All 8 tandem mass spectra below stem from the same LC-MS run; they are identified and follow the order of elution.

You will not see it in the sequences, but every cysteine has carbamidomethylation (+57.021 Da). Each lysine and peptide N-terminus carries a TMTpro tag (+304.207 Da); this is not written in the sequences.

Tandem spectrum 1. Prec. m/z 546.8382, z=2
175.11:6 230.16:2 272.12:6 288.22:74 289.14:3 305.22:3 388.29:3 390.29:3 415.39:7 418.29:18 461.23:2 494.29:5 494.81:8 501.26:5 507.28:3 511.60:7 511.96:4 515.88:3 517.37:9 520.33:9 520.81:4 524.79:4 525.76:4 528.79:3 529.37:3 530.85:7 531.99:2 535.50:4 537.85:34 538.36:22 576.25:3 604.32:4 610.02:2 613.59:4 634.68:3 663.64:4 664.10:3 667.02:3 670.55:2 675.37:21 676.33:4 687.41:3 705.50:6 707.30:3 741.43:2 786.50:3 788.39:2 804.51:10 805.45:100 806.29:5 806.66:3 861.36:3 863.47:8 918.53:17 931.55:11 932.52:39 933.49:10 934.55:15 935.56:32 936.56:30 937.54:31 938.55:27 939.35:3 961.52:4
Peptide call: IVSTVNR
Assignment confidence: very high
Modifications: only the fixed ones; Molecular formula: C41[13C]7H86N12[15N]2O14; Explained intensity: 21%; Precursor neutral mass: 1091.662 Da
Identified fragments: 537.85 -> p-18^2+, 675.37 -> y6, 418.29 -> b1, 918.53 -> b6, 804.51 -> b5, 517.37 -> b2, 705.50 -> b4, 272.12 -> y2-17, 175.11 -> y1, 676.33 -> y6 iso1, 604.32 -> b3, 390.29 -> a1, 786.50 -> b5-18, 687.41 -> b4-18, 388.29 -> y3

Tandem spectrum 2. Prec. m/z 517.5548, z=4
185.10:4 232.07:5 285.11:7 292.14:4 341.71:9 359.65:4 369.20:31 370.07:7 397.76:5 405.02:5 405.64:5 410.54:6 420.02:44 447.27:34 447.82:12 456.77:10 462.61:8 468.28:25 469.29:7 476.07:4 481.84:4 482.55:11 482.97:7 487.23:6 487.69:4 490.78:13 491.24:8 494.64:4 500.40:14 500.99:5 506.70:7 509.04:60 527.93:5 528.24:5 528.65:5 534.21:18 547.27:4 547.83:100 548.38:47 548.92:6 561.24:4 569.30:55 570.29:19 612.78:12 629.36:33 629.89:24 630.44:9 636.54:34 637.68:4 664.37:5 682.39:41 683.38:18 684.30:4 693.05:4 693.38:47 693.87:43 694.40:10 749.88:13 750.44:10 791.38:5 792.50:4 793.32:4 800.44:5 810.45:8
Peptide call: KGVSNYQLTVHGR
Assignment confidence: very high
Modifications: only the fixed ones; Molecular formula: C79[13C]14H153N23[15N]4O25; Explained intensity: 50%; Protein match: Putative peptidase (KY5_7738, A0A291QML6); Precursor neutral mass: 2066.190 Da
Identified fragments: 547.83 -> b5^2+, 569.30 -> y5, 693.38 -> b7^2+, 682.39 -> y6, 447.27 -> b3^2+, 629.36 -> b6^2+, 369.20 -> y3, 468.28 -> y4, 570.29 -> y5 iso1, 683.38 -> y6 iso1, 490.78 -> b4^2+, 749.88 -> b8^2+, 612.78 -> b11^3+, 341.71 -> y6^2+, 810.45 -> y7, 469.29 -> y4 iso1, 370.07 -> y3 iso1, 487.23 -> y8^2+, 232.07 -> y2, 800.44 -> b9^2+

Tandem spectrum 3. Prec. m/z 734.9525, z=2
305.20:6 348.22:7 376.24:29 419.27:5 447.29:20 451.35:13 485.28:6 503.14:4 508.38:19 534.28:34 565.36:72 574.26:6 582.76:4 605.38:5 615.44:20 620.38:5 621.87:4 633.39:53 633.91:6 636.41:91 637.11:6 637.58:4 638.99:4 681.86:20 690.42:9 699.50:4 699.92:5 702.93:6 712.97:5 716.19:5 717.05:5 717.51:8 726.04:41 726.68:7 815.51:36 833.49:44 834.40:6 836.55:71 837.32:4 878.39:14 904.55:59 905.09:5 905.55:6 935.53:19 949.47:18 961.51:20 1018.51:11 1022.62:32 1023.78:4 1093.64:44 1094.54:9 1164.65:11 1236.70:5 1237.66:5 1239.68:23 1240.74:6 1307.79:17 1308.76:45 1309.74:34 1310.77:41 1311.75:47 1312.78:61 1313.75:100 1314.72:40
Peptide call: AASVTVAGGK
Assignment confidence: very high
Modifications: only the fixed ones; Molecular formula: C52[13C]14H115N13[15N]4O19; Explained intensity: 56%; Protein match: allantoinase (KY5_6613, A0A291QIU8); Precursor neutral mass: 1467.890 Da
Identified fragments: 636.41 -> y4, 565.36 -> y3, 836.55 -> y6, 904.55 -> b7, 633.39 -> b4, 833.49 -> b6, 1093.64 -> y9, 726.04 -> p-18^2+, 815.51 -> b6-18, 534.28 -> b3, 1022.62 -> y8, 376.24 -> b1, 961.51 -> b8, 447.29 -> b2, 615.44 -> b4-18, 508.38 -> y2, 935.53 -> y7, 451.35 -> y1, 1018.51 -> b9, 1094.54 -> y9 iso1, 348.22 -> a1, 834.40 -> b6 iso1, 419.27 -> a2, 605.38 -> a4, 1023.78 -> y8 iso1

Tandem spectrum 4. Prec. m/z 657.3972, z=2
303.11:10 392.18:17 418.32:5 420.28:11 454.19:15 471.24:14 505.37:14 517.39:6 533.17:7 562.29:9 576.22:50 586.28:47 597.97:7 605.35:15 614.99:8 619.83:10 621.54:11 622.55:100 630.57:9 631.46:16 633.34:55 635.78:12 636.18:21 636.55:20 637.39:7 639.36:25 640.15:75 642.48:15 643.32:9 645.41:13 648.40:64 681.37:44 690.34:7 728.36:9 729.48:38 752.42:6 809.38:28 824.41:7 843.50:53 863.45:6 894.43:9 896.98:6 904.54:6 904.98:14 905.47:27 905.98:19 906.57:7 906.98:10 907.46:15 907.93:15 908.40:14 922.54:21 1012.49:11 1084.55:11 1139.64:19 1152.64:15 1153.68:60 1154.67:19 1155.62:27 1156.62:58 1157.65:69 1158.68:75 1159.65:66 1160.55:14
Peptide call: SLGAPLPQAR
Assignment confidence: very high
Modifications: only the fixed ones; Molecular formula: C52[13C]7H101N15[15N]2O16; Explained intensity: 27%; Protein match: 2-dehydro-3-deoxy-phosphogluconate aldolase (KY5_2357, A0A291Q7A1); Precursor neutral mass: 1312.780 Da
Identified fragments: 648.40 -> p-18^2+, 633.34 -> b4, 843.50 -> b6, 681.37 -> y6, 809.38 -> y8, 905.47 -> y9-17, 922.54 -> y9, 1139.64 -> b9, 392.18 -> b1, 454.19 -> y4-17, 605.35 -> a4, 471.24 -> y4, 505.37 -> b2, 562.29 -> b3, 752.42 -> y7, 904.54 -> y9-18

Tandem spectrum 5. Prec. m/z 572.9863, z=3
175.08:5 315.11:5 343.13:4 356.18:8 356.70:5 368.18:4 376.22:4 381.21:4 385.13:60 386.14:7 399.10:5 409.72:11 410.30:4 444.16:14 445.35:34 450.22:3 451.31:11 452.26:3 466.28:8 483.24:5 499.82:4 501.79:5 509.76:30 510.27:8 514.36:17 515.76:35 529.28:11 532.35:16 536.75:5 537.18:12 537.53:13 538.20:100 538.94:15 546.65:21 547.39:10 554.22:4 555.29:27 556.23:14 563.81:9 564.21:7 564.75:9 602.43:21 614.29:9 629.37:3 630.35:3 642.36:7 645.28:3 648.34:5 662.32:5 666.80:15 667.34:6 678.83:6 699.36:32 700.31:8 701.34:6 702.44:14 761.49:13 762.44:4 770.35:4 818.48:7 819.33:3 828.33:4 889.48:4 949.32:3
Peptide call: EITIGAEGAGEPLR
Assignment confidence: very high
Modifications: only the fixed ones; Molecular formula: C68[13C]7H126N18[15N]2O25; Explained intensity: 54%; Protein match: MOSC domain-containing protein (KY5_3306c, A0A291QA53); Precursor neutral mass: 1715.937 Da
Identified fragments: 538.20 -> b8^2+, 385.13 -> y3, 445.35 -> b6^2+, 699.36 -> y7, 509.76 -> b7^2+, 602.43 -> b10^2+, 514.36 -> y4, 666.80 -> b11^2+, 761.49 -> b4, 409.72 -> b5^2+, 529.28 -> b8-18^2+ or b2-18, 547.39 -> b2, 564.75 -> b9-18^2+, 700.31 -> y7 iso1, 818.48 -> b5, 386.14 -> y3 iso1, 175.08 -> y1, 648.34 -> b3, 889.48 -> b6, 762.44 -> b4 iso1, 819.33 -> b5 iso1, 450.22 -> y9^2+

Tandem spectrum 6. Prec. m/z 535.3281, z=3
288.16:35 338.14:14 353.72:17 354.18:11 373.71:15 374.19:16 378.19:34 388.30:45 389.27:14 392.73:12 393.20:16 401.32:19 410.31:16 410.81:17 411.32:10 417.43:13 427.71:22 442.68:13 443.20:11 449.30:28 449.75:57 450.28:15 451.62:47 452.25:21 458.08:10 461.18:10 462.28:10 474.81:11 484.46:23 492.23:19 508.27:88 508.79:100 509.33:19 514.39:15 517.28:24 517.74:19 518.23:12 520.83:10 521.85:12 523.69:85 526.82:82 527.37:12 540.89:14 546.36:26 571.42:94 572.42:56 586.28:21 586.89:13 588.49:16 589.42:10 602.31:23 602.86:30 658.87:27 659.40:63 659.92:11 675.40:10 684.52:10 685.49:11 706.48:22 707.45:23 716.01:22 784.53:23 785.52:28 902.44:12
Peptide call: EQLASSLGLLIR
Assignment confidence: high
Modifications: only the fixed ones; Molecular formula: C65[13C]7H127N17[15N]2O21; Explained intensity: 22%; Protein match: NADPH:quinone oxidoreductase (KY5_5705, A0A291QH04); Precursor neutral mass: 1602.962 Da
Identified fragments: 571.42 -> y5, 508.27 -> b7-18^2+, 288.16 -> y2, 658.87 -> b10^2+, 517.28 -> b7^2+, 602.31 -> b9^2+, 401.32 -> y3, 514.39 -> y4, 521.85 -> y10^2+, 684.52 -> y6, 675.40 -> b3

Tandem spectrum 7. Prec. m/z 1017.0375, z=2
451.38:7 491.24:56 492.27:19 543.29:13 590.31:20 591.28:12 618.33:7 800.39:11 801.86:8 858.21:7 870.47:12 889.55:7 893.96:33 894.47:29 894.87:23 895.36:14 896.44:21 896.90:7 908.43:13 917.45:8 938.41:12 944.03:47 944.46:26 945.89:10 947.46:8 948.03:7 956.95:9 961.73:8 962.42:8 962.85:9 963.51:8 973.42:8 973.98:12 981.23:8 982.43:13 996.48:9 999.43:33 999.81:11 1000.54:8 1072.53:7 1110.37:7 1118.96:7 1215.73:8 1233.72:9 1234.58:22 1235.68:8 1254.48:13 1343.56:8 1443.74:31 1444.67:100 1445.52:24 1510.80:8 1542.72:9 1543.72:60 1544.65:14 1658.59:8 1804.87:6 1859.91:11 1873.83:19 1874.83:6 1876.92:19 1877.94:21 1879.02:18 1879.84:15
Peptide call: ADVPIGTLYQFFSDR
Assignment confidence: high
Modifications: only the fixed ones; Molecular formula: C88[13C]7H142N20[15N]2O27; Explained intensity: 22%; Protein match: Transcriptional regulator, TetR family (KY5_6052, A0A291QGY1); Precursor neutral mass: 2032.060 Da
Identified fragments: 491.24 -> b2, 1443.74 -> y12, 944.46 -> y7-18, 1234.58 -> b9, 590.31 -> b3, 492.27 -> b2 iso1, 800.39 -> b5, 1542.72 -> y13, 1233.72 -> y10, 1235.68 -> b9 iso1, 962.42 -> y7, 1215.73 -> y10-18

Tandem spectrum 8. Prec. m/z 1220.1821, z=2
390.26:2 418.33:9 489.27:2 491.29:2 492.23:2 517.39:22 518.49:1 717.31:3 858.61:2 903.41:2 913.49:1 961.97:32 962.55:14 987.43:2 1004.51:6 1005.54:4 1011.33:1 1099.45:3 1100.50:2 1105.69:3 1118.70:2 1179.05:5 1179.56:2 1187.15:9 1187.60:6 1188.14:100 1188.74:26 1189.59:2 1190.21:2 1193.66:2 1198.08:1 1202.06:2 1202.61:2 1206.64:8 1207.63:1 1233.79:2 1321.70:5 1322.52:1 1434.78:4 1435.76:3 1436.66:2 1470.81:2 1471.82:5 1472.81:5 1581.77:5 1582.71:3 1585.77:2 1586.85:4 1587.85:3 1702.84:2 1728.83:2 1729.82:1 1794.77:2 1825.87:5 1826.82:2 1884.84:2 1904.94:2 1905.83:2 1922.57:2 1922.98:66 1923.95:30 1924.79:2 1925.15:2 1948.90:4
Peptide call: LVPPFFIDTTPVTNAAYLR
Assignment confidence: very high
Modifications: only the fixed ones; Molecular formula: C110[13C]7H180N24[15N]2O30; Explained intensity: 53%; Protein match: Hercynine oxygenase (egtB, A0A291QM18); Precursor neutral mass: 2438.350 Da
Identified fragments: 1922.98 -> y17, 961.97 -> y17^2+, 1923.95 -> y17 iso1, 1188.74 -> y11-18, 517.39 -> b2, 418.33 -> b1, 1206.64 -> y11, 1004.51 -> y9, 1581.77 -> y14, 1825.87 -> y16, 1321.70 -> y12, 1434.78 -> y13, 1105.69 -> y10, 1582.71 -> y14 iso1, 858.61 -> b5, 1118.70 -> b7, 390.26 -> a1, 987.43 -> y9-17, 1826.82 -> y16 iso1, 1207.63 -> y11 iso1, 1322.52 -> y12 iso1, 518.49 -> b2 iso1

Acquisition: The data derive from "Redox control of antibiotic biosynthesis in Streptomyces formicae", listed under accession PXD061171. The origin of the sample is Streptomyces formicae. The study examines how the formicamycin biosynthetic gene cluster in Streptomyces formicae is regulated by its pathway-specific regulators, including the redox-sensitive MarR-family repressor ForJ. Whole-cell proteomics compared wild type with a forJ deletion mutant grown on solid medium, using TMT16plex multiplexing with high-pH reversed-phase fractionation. Recorded for this sample: material: whole-cell biomass; medium: SFM agar; time: 5 days growth. Protease used: trypsin. These are CID spectra acquired on Orbitrap Eclipse. Fragments were measured at unit resolution, so match them within 0.5 m/z.